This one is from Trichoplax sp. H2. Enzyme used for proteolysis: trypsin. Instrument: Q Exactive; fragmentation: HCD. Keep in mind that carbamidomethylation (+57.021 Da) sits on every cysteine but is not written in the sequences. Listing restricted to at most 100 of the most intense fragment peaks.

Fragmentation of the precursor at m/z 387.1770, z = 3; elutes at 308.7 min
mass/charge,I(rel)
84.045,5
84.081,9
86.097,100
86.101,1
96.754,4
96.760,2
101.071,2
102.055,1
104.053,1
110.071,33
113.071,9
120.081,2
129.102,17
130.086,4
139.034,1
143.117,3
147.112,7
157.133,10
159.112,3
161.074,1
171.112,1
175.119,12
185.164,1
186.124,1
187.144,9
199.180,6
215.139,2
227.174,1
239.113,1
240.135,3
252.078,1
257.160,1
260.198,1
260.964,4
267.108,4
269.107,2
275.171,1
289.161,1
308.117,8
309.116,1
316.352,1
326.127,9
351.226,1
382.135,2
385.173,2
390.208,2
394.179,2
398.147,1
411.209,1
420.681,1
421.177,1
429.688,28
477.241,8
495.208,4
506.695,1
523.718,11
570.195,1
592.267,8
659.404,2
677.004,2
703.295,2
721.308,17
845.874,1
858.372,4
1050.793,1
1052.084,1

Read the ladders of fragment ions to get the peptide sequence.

Precursor at m/z 387.1770 and 3+, hence neutral mass 1158.509 Da.

From a start of water plus a proton (19.018), the y ions read from the C-terminal end:
y1 175.119: +156.101 = R
y2 289.161: +114.042 = N
y3 390.208: +101.047 = T
y4 477.241: +87.033 = S
y5 592.267: +115.026 = D
y6 721.308: +129.041 = E
y7 858.372: +137.064 = H
Mass difference, last y ion to MH+: 301.14 = a gap, not read here

These steps get as far as {301.14}HEDSTNR, leaving the gaps open.

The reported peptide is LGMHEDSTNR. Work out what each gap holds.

301.14: LGM, 301.146 by calculation
The whole peptide comes to 1158.509 Da, against 1158.509 measured.

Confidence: 0.99
What each peak is: 175.119 [y1]; 289.161 [y2]; 390.208 [y3]; 477.241 [y4]; 592.267 [y5]; 721.308 [y6]; 858.372 [y7]; 429.688 [y7++]; 495.208 [y8++]; 523.718 [y9++]; 171.112 [b2]; 703.295 [y6-H2O]; 420.681 [y7-H2O++]; 421.177 [y7-NH3++]; 143.117 [a2]; 239.113 [internal HE-CO]; 267.108 [internal HE]; 269.107 [internal MH]; 326.127 [internal GMH]; 382.135 [internal HED]; 398.147 [internal MHE]; 84.045 [immonium E-H2O]; 86.097 [immonium L/I]; 102.055 [immonium E]; 104.053 [immonium M]; 110.071 [immonium H]